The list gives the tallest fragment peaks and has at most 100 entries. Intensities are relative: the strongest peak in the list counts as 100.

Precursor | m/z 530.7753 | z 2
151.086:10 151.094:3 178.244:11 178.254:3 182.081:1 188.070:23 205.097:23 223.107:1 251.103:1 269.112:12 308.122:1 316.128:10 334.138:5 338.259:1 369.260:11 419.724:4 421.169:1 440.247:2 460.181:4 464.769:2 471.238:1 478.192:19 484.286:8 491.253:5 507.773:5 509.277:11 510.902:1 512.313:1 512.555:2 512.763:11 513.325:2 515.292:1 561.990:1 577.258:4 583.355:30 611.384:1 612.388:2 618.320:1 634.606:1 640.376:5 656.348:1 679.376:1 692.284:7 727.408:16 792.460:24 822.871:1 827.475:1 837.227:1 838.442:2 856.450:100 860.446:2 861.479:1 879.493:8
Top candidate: RVIDVGSEW
Estimated probability: 99%
Close rivals: n/a
Mods: none
Formula: C47H73N13O15
Calculated monoisotopic mass: 1059.5349 Da
Mass error: +1.1 ppm
Matched intensity: 61%
Bonds covered: 6 of 8
Neutral mass: 1059.536 Da
Order not shown by the fragments: R1-I3
Fragment annotation: [(205.097, "y1"), (316.128, "y2-H2O"), (334.138, "y2"), (369.260, "b3"), (419.724, "b8-H2O^2"), (421.169, "y3"), (460.181, "y4-H2O"), (478.192, "y4"), (484.286, "b4"), (577.258, "y5"), (583.355, "b5"), (640.376, "b6"), (692.284, "y6"), (727.408, "b7"), (838.442, "b8-H2O"), (856.450, "b8")]
Likely interfering peptide: VTELHVISY/2 at m/z 530.79, with y1 182.081, y2 269.112, y5 618.320, b6 679.376, b7 792.460, y7 860.446, b8 879.493

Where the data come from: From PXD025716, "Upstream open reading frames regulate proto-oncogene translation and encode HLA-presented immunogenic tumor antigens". The sample derives from Homo sapiens. Conditions of this sample: material: CD34-enriched hematopoietic progenitor cells from mobilized blood; clinical group: benign (no hematological malignancy); extract: HLA class I peptides (W6/32 immunoaffinity); method: nano-LC-MS/MS, Orbitrap Fusion Lumos, CID, positive. A protease was not used on the sample before the peptides were measured. Fragmentation by CID.